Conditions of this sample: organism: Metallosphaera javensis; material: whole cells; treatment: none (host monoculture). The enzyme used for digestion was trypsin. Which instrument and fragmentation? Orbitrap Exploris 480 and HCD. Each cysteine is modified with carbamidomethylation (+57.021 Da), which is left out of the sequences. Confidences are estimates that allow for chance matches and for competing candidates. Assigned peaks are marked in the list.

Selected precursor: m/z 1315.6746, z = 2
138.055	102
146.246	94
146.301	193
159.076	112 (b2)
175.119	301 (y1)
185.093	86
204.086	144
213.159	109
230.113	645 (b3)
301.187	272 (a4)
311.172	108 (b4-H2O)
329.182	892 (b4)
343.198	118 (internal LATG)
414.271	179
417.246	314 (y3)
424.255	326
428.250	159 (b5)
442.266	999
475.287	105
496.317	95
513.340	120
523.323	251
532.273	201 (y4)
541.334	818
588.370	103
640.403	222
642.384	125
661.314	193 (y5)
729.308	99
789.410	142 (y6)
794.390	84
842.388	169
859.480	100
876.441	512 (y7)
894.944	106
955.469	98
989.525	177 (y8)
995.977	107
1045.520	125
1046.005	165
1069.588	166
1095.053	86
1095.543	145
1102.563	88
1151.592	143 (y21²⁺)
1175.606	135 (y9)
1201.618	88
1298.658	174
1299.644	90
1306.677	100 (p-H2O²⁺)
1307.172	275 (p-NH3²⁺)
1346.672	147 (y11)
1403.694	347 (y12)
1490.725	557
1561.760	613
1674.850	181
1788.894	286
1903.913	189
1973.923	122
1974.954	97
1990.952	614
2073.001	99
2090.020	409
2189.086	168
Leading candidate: SAAVVVVSDNLATGGNWISKEDLER
Conf.: confident
Modifications: none
Elemental formula: C113H184N32O40
Theoretical neutral mass: 2629.3348 Da
Share of listed intensity explained: 36%
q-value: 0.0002
Neutral mass: 2629.335 Da
Order not shown by the fragments: S1-A2, V6-T13, G15-N16, L23-E24